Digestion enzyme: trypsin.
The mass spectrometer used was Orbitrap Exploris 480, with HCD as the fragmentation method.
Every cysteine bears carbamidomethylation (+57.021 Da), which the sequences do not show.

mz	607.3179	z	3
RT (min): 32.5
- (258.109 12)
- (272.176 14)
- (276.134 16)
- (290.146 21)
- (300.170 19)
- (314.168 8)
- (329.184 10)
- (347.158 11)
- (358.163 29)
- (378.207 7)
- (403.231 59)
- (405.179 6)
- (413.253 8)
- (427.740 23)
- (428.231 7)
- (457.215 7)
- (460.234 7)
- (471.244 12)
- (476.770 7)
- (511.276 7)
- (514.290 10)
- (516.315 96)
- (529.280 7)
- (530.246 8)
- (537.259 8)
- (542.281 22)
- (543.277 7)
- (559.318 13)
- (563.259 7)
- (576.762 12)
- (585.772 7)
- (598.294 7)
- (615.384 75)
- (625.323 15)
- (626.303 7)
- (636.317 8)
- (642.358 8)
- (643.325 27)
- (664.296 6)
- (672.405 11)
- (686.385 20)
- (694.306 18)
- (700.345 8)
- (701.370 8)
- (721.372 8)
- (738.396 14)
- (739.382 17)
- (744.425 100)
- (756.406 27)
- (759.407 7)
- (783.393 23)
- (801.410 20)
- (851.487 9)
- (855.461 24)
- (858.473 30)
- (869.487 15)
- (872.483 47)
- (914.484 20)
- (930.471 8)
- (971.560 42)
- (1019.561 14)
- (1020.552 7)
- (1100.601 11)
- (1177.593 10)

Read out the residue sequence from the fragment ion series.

Precursor record: m/z 607.3179 | charge 3+ | neutral mass 1818.932 Da.

From the C-terminus, the y series, with water plus one proton (19.018) as its origin:
y2 290.146: +271.128 = a gap that could be D + R
y3 403.231: +113.085 = L/I
y4 516.315: +113.084 = L/I
y5 615.384: +99.069 = V
y6 744.425: +129.041 = E
y7 872.483: +128.058 = Q
y8 1019.561: +147.078 = F
Final y -> MH+: 800.38 = an unread stretch

Reading from the N-terminal end, the b series starts at a proton (1.007):
b 358.163: +357.156 = an unread stretch
b 471.244: +113.081 = L/I
b 542.281: +71.037 = A
b 643.325: +101.044 = T
b 700.345: +57.020 = G
b 801.410: +101.065 = T

Putting the steps together: (357.156 Da)LATGTFQEVLL(271.128 Da). This is not a full sequence. Each L may be isoleucine.

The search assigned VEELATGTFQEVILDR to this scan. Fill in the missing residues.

357.156 = VEE (calculated 357.154)
271.128 = DR (calculated 271.128)
Total: 1818.936 Da calculated, 1818.932 Da from the precursor.

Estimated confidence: 0.99
Assignments: QE internal (258.11), FQ internal (276.13), y(2) (290.15), b(3) (358.16), y(3) (403.23), FQE internal (405.18), y(7)-H2O++ (427.74), y(7)-NH3++ (428.23), b(4) (471.24), a(5) (514.29), y(4) (516.32), b(5) (542.28), y(5) (615.38), b(6)-H2O (625.32), b(6) (643.33), b(7) (700.35), y(6) (744.43), b(8)-H2O (783.39), b(8) (801.41), y(7)-NH3 (855.46), y(7) (872.48), b(9)-H2O (930.47), y(8) (1019.56)
Apparently also in the isolation window: IELGEIEAALR (2+, m/z 607.34): y(5) (559.32), y(6) (672.41), y(8) (858.47), y(9) (971.56), y(10) (1100.60)